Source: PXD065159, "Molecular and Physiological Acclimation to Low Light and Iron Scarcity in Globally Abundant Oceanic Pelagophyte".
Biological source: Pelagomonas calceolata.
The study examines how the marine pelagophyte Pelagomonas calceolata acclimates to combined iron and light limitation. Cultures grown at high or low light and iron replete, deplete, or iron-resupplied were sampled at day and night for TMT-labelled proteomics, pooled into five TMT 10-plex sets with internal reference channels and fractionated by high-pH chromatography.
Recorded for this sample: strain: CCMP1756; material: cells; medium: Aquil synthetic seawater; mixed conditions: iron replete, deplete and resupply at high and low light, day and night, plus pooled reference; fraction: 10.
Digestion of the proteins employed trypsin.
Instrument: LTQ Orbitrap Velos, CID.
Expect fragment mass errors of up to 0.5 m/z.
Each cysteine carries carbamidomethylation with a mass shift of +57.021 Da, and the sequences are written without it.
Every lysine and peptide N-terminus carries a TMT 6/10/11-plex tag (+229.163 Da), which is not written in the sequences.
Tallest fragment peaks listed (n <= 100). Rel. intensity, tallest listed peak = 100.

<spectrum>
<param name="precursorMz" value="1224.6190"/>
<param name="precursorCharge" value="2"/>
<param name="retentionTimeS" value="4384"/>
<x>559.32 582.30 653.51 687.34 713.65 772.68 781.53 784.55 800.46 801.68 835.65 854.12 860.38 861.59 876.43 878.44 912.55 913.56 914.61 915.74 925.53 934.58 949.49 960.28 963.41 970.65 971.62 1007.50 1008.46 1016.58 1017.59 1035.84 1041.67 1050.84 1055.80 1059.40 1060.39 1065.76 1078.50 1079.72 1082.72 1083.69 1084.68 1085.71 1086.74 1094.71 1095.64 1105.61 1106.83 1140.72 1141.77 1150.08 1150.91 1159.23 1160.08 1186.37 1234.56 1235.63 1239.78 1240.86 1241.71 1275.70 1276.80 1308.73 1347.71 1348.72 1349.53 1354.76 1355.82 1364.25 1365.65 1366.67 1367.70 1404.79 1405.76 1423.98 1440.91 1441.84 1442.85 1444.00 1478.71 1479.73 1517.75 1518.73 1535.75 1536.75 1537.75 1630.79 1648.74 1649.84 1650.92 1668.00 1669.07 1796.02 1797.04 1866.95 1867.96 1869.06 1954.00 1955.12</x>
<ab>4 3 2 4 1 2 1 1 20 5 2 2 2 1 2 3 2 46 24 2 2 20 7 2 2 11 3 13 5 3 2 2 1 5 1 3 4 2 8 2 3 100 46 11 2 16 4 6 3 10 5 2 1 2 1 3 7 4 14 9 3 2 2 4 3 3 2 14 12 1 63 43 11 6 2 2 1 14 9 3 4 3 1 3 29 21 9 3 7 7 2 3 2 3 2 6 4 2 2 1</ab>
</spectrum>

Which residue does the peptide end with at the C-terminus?
Leucine or isoleucine (L/I).

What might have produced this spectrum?
VDDQIIGIGVDSPEQASYAEL, very strong

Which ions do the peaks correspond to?
y5: 582.30
y9: 1007.50
y10: 1094.71
y12: 1308.73
y13: 1365.65
y14: 1478.71
y15: 1535.75
b3: 559.32
b4: 687.34
b5: 800.46
b6: 913.56
b7: 970.65
b8: 1083.69
b9: 1140.72
b10: 1239.78
b11: 1354.76
b12: 1441.84
b14: 1668.00
b15: 1796.02
b16: 1866.95
b17: 1954.00
y13-H2O: 1347.71
y15-NH3: 1518.73
y16-H2O: 1630.79
b6 isotope: 914.61
b7 isotope: 971.62
y9 isotope: 1008.46
b8 isotope: 1084.68
y10 isotope: 1095.64
b9 isotope: 1141.77
b10 isotope: 1240.86
b11 isotope: 1355.82
y13 isotope: 1366.67
b12 isotope: 1442.85
y14 isotope: 1479.73
y15 isotope: 1536.75
b14 isotope: 1669.07
b15 isotope: 1797.04
b16 isotope: 1867.96
b17 isotope: 1955.12